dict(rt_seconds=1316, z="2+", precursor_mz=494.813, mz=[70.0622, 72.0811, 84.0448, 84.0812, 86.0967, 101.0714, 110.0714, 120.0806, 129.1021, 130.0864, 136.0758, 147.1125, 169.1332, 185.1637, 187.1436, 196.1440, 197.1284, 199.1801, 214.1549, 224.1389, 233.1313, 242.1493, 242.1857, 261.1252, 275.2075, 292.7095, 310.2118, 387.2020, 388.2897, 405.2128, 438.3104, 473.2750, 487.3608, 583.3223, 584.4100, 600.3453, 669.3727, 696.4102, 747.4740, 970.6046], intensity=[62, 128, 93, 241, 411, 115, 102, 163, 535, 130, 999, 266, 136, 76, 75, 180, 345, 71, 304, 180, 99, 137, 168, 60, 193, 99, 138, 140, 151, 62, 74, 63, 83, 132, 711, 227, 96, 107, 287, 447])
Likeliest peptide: QLYPVLKK
Confidence: 99%
Modifications: none
Chemical formula: C48H81N11O11
Cleavages seen: 6 of 7
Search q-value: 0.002
Precursor neutral mass: 987.611 Da
Termini: one end was not made by the enzyme
Order not fixed by the main ion series: Q1-L2
Fragment ions: imm. V = 72.08 | imm. Q-NH3 = 84.04 | imm. K-NH3 = 84.08 | imm. L/I = 86.10 | a1 = 101.07 | y1-H2O = 129.10 | y1-NH3 = 130.09 | imm. Y = 136.08 | y1 = 147.11 | int. PV-CO = 169.13 | int. PV = 197.13 | a2 = 214.15 | b2-H2O = 224.14 | b2 = 242.15 | int. LK = 242.19 | int. YP = 261.13 | y2 = 275.21 | y5^2+ = 292.71 | int. PVL = 310.21 | b3-H2O = 387.20 | y3 = 388.29 | b3 = 405.21 | int. LYPV = 473.28 | y4 = 487.36 | b5-H2O = 583.32 | y5 = 584.41 | b6-H2O = 696.41 | y6 = 747.47

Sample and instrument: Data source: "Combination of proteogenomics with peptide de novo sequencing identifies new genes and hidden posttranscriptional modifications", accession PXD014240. Sample: Sordaria macrospora. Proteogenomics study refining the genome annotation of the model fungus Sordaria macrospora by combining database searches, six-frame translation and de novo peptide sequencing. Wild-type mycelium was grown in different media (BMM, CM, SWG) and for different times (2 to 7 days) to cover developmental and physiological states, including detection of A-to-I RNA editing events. Sample conditions: strain: R19027 (wild type); genotype: wild type; genome: PRJNA391581; material: mycelium; time: 7 days; medium: BMM liquid medium; method: trypsin digestion, pH 8. Enzyme used for proteolysis: trypsin.